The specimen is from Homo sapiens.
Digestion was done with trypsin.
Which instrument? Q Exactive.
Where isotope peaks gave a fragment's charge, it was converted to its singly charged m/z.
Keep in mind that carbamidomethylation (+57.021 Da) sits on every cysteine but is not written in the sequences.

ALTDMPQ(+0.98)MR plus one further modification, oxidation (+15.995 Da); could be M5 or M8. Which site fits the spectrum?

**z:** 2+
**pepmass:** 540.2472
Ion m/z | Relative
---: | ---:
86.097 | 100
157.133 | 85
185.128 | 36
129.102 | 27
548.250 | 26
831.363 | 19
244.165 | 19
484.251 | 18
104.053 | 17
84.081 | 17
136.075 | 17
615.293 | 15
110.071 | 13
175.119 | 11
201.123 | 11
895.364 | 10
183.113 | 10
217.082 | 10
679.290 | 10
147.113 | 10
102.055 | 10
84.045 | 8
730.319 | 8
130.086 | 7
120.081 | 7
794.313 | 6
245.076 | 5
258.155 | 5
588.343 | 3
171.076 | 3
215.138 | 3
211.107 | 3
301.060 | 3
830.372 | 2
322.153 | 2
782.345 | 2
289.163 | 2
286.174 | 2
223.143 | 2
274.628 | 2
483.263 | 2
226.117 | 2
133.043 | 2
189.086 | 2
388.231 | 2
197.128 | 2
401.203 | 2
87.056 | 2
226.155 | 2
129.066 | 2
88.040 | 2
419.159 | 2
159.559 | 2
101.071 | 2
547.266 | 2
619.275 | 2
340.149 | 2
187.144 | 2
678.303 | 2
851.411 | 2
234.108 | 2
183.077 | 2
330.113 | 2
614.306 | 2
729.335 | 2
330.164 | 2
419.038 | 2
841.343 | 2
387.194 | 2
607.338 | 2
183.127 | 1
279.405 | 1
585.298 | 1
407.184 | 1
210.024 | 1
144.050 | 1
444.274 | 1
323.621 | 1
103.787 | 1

The modification is placed on M8, which gives ALTDMPQ(+0.98)M(+15.99)R. Ion(s) y4++ at 274.628, y2+ at 322.153 and y4+ at 548.250: match for M8, no match for M5.

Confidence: fairly confident, 95%
Labelled peaks: 175.119 -> y1+ | 322.153 -> y2+ | 548.250 -> y4+ | 274.628 -> y4++ | 679.290 -> y5+ | 340.149 -> y5++ | 794.313 -> y6+ | 895.364 -> y7+ | 185.128 -> b2+ | 286.174 -> b3+ | 401.203 -> b4+ | 258.155 -> y2-CH4SO+ | 484.251 -> y4-CH4SO+ | 615.293 -> y5-CH4SO+ | 730.319 -> y6-CH4SO+ | 831.363 -> y7-CH4SO+ | 157.133 -> a2+ | 187.144 -> LT-CO internal | 189.086 -> TD-CO internal | 197.128 -> LT-H2O internal | 215.138 -> LT internal | 217.082 -> TD internal | 330.164 -> LTD internal | 86.097 -> immonium L/I | 88.040 -> immonium D | 104.053 -> immonium M